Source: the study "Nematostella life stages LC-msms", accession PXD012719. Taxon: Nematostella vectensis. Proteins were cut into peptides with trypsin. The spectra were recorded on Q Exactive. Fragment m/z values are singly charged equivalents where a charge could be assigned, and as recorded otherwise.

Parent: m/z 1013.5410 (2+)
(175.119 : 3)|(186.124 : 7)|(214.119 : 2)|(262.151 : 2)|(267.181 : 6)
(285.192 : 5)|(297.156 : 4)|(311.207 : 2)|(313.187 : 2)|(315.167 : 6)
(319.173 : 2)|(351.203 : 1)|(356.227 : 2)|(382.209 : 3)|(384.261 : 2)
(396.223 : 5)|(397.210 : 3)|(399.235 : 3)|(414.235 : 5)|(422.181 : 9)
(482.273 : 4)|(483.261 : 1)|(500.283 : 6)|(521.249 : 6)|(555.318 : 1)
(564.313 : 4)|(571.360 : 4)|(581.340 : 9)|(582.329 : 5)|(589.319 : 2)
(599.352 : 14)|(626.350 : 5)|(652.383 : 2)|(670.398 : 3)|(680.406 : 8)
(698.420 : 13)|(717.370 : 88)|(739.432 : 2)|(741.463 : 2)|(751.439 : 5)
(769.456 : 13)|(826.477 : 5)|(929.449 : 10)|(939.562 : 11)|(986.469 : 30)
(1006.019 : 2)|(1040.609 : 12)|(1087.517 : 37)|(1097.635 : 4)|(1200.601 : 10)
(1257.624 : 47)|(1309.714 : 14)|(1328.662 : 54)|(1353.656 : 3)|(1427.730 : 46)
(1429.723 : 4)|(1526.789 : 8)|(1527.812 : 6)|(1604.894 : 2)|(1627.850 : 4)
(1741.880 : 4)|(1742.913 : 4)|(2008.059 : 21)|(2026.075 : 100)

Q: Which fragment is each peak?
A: 175.119 [y1]; 186.124 [b2]; 214.119 [internal-VN]; 262.151 [y2]; 267.181 [b3-H2O]; 285.192 [b3]; 297.156 [internal-VNT-H2O]; 315.167 [internal-VNT]; 382.209 [b4-NH3]; 399.235 [b4]; 414.235 [internal-VNTV]; 422.181 [y3]; 482.273 [b5-H2O]; 483.261 [b5-NH3]; 500.283 [b5]; 521.249 [y4]; 571.360 [a6]; 581.340 [b6-H2O]; 582.329 [b6-NH3]; 599.352 [b6]; 680.406 [b7-H2O]; 698.420 [b7]; 717.370 [y6]; 741.463 [a8]; 751.439 [b8-H2O]; 769.456 [b8]; 826.477 [b9]; 929.449 [y8]; 939.562 [b10]; 986.469 [y9]; 1040.609 [b11]; 1087.517 [y10]; 1097.635 [b12]; 1200.601 [y11]; 1257.624 [y12]; 1309.714 [b14]; 1328.662 [y13]; 1427.730 [y14]; 1526.789 [y15]; 1604.894 [b17]; 1627.850 [y16]; 1741.880 [y17]; 2026.075 [precursor]

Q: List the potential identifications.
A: GKVNTVVAGLTGPDPVVC[Carbamidomethyl]SR
Reliability: confident

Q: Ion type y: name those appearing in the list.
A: y1, y2, y3, y4, y6, y8, y9, y10, y11, y12, y13, y14, y15, y16 and y17.

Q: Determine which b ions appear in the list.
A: b2, b3, b4, b5, b6, b7, b8, b9, b10, b11, b12, b14 and b17.

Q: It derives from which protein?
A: DJ-1/PfpI domain-containing protein (NEMVEDRAFT_v1g190290, A7SJ12), residues 32 to 51.